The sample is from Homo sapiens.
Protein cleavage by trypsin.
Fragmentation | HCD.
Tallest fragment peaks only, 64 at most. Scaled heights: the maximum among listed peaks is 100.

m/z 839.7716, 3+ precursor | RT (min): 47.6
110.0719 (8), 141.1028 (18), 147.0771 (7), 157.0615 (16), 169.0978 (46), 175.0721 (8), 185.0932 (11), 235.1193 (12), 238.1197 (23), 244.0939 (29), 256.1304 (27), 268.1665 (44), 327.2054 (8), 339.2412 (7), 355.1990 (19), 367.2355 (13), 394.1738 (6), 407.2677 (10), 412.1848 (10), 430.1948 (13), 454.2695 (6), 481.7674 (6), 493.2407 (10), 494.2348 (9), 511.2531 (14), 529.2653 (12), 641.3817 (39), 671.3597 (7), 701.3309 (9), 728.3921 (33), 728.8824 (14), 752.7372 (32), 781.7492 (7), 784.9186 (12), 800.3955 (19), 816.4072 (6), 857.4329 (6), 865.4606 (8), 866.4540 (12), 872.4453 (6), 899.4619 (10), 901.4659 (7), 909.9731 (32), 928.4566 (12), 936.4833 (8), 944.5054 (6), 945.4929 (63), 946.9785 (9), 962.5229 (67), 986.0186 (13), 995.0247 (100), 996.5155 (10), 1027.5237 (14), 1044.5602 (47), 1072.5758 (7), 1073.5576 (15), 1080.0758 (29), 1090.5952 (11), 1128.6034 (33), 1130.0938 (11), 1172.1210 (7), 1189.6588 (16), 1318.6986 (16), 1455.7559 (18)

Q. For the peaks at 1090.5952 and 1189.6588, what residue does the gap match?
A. Subtraction gives 99.0636, which matches the residue mass of valine (V) (99.0684).

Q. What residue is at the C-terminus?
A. That is lysine (K).

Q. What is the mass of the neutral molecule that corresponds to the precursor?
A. First m/z − 1.00728, then × 3: 2516.293 Da.

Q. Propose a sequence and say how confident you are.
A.
- SSSPAVVASYLHEVQPHSPHFLK (very strong, 99%)

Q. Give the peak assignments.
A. immonium H 110.0719 | int. PA-CO 141.1028 | a_2 147.0771 | b_2-H2O 157.0615 | int. PA 169.0978 | b_2 175.0721 | int. SP 185.0932 | int. PH 235.1193 | int. SPA-H2O 238.1197 | b_3-H2O 244.0939 | int. SPA 256.1304 | int. PAV 268.1665 | int. SPAV 355.1990 | int. PAVV 367.2355 | y_3 407.2677 | b_5-H2O 412.1848 | b_5 430.1948 | y_8^2 481.7674 | int. HEVQ 494.2348 | b_6-H2O 511.2531 | b_6 529.2653 | y_5 641.3817 | y_20^3 752.7372 | y_21^3 781.7492 | y_13^2 784.9186 | y_7 865.4606 | y_14^2 866.4540 | y_15-NH3^2 901.4659 | y_15^2 909.9731 | y_16-H2O^2 936.4833 | y_8-H2O 944.5054 | y_16^2 945.4929 | y_8 962.5229 | y_17-H2O^2 986.0186 | y_17^2 995.0247 | y_18^2 1044.5602 | y_9-H2O 1072.5758 | y_9-NH3 1073.5576 | y_19^2 1080.0758 | y_9 1090.5952 | y_20^2 1128.6034 | y_21^2 1172.1210 | y_10 1189.6588 | y_11 1318.6986 | y_12 1455.7559